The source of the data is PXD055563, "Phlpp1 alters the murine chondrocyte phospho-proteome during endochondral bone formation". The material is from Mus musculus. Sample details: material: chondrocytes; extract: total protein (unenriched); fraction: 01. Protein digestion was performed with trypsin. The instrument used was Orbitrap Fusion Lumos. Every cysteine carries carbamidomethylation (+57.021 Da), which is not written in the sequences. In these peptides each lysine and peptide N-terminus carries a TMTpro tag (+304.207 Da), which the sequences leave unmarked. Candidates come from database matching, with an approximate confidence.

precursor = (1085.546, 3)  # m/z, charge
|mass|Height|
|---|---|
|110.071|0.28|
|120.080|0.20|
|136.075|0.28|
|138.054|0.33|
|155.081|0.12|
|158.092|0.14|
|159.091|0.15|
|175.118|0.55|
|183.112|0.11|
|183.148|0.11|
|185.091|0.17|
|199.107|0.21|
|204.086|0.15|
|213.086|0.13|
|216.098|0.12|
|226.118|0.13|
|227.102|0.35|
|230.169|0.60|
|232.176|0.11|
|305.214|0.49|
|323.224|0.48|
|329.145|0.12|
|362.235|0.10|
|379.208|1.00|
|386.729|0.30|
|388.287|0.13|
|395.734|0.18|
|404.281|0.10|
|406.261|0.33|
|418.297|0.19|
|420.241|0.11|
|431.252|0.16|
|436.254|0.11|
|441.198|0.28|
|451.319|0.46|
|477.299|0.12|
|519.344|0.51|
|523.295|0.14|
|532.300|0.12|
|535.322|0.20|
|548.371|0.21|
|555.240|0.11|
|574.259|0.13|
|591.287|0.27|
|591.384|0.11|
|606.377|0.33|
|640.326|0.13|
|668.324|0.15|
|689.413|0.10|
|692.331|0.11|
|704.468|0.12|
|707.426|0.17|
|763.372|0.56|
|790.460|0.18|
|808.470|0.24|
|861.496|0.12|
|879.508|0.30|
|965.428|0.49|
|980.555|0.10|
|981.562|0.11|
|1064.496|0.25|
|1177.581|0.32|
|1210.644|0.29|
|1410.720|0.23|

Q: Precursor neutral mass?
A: Multiplying (m/z − 1.00728) by 3 gives a neutral mass of 3253.616 Da.

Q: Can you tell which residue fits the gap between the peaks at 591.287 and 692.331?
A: The peaks are 101.044 apart, matching threonine (T) with residue mass 101.048.

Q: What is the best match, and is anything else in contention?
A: TISTTATTEAEPEVDNLLVSDATPDGFR, probability 0.99

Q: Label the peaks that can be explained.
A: 379.208 [y3] | 763.372 [y7] | 175.118 [y1] | 519.344 [b2] | 965.428 [y9] | 305.214 [tag ion] | 227.102 [internal EP] | 406.261 [b1] | 606.377 [b3] | 1177.581 [y11] | 879.508 [b6] | 1210.644 [b9] | 441.198 [internal PEVD] | 591.287 [y5] | 1064.496 [y10] | 808.470 [b5] | 1410.720 [b11] | 199.107 [internal TP] | 120.080 [imm. F] | 790.460 [b5-H2O] | 707.426 [b4] | 185.091 [internal PD-CO] | 668.324 [internal PEVDNL] | 158.092 [y1-NH3] | 574.259 [y5-NH3] | 213.086 [internal PD] | 861.496 [b6-H2O] | 329.145 [internal VDN] | 981.562 [b7 iso1] | 555.240 [internal PEVDN] | 692.331 [y6] | 980.555 [b7] | 689.413 [b4-H2O]

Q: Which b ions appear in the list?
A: b1, b2, b3, b4, b5, b6, b7, b9 and b11.

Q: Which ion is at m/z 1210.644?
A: It is b9 at m/z 1210.644: the first 9 residues (TISTTATTE), charge 1+.